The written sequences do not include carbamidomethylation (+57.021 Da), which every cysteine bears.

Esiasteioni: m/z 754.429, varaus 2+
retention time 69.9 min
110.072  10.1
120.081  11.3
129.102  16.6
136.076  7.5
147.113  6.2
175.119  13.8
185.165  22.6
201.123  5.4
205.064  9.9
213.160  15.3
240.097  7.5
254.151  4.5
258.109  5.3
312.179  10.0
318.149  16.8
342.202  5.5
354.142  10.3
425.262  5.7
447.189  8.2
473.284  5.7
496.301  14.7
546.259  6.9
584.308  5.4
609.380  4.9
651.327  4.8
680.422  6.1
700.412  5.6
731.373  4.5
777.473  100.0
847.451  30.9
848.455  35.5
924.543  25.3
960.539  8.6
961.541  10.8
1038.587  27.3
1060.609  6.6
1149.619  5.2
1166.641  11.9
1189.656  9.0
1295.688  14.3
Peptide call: LVEQNFPAIAIHR (99%)
Molecular formula: C69H110N20O18
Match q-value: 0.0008
Order not shown by the fragments: L1-V2
Peak assignments:
* 110.072 = imm H
* 120.081 = imm F
* 175.119 = y1
* 185.165 = a2
* 213.160 = b2
* 240.097 = internal EQ-18
* 258.109 = internal EQ
* 312.179 = y2
* 342.202 = b3
* 425.262 = y3
* 496.301 = y4
* 584.308 = b5
* 609.380 = y5
* 680.422 = y6
* 731.373 = b6
* 777.473 = y7
* 924.543 = y8
* 1038.587 = y9
* 1149.619 = y10-17
* 1166.641 = y10
* 1295.688 = y11

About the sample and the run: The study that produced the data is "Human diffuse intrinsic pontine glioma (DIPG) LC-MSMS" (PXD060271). Sampled organism(s): Homo sapiens. Sample conditions: material: cells; extract: anti-Flag immunoprecipitation. Digest: trypsin. Which instrument and fragmentation? Q Exactive HF and HCD.